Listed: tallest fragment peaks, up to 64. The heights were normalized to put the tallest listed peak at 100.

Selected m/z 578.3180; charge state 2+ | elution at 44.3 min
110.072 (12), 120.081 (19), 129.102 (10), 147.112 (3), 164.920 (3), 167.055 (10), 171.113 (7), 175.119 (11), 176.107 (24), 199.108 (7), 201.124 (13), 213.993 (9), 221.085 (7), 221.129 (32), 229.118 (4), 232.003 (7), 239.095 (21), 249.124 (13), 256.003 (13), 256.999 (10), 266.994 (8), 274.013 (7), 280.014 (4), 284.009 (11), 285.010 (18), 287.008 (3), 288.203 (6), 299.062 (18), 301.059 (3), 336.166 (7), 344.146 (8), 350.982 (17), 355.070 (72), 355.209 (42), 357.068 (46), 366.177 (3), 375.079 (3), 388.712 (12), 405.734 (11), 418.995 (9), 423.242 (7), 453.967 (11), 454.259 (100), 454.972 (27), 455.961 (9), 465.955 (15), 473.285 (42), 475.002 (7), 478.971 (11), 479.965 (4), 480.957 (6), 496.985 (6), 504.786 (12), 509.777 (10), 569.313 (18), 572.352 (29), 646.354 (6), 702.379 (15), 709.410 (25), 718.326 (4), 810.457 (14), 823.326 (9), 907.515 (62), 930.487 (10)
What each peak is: y1 = 175.119 | y4 = 473.285 | y5 = 572.352 | y6 = 709.410 | y6^2+ = 355.209 | y7 = 810.457 | y7^2+ = 405.734 | y8 = 907.515 | y8^2+ = 454.259 | y9^2+ = 504.786 | b2 = 249.124 | a2 = 221.129 | p-18^2+ = 569.313 | int(GL) = 171.113 | int(TP) = 199.108 | int(PTH) = 336.166 | imm. H = 110.072 | imm. F = 120.081
Putative peptide: FTPTHVGLQR, probability 99%
Modifications: none
Formula: C52H82N16O14
Monoisotopic mass: 1154.6196 Da
Share of listed intensity explained: 46%
Protein's organism: Homo sapiens
Order taken from the database: G7-Q9

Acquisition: Material from Homo sapiens was analysed. The method of fragmentation was HCD.